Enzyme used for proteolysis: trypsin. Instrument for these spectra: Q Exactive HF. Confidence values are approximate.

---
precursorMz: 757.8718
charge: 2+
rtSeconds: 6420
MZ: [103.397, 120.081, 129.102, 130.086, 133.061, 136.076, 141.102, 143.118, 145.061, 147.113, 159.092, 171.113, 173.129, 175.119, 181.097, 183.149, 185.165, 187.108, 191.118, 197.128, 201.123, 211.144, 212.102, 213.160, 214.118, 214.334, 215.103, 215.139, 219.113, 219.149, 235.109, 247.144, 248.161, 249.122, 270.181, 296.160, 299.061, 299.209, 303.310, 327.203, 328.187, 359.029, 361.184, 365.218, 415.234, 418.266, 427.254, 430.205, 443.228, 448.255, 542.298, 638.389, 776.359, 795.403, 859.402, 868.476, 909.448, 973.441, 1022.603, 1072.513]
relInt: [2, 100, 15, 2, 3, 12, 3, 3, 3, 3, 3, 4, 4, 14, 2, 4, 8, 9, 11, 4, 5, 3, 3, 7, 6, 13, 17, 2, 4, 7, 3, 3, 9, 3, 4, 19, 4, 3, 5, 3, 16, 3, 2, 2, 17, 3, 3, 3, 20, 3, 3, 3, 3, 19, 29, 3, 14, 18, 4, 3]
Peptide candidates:
1) [-17.0265]-QIAFVNPSYM[+15.9949]AFK (prob. 99%)
Elemental formula: C72H103N15O19S
Monoisotopic mass: 1513.7275 Da
Explained intensity: 64%
Measured neutral mass: 1513.729 Da
Residues whose order the peaks leave open: Q1-A3, P7-M10, A11-F12
Matched peaks: 120.081 is F immonium; 129.102 is y1-H2O; 130.086 is y1-NH3; 136.076 is Y immonium; 147.113 is y1; 191.118 is int(AF-CO); 197.128 is a2; 212.102 is int(NP); 214.118 is int(VN); 219.113 is int(AF); 219.149 is int(FV-CO); 247.144 is int(FV); 296.160 is b3; 361.184 is int(FVN); 365.218 is y3; 415.234 is a4; 430.205 is y7 2+; 443.228 is b4; 448.255 is y4-CH4SO; 542.298 is b5; 795.403 is y7-CH4SO; 859.402 is y7; 909.448 is y8-CH4SO; 973.441 is y8; 1072.513 is y9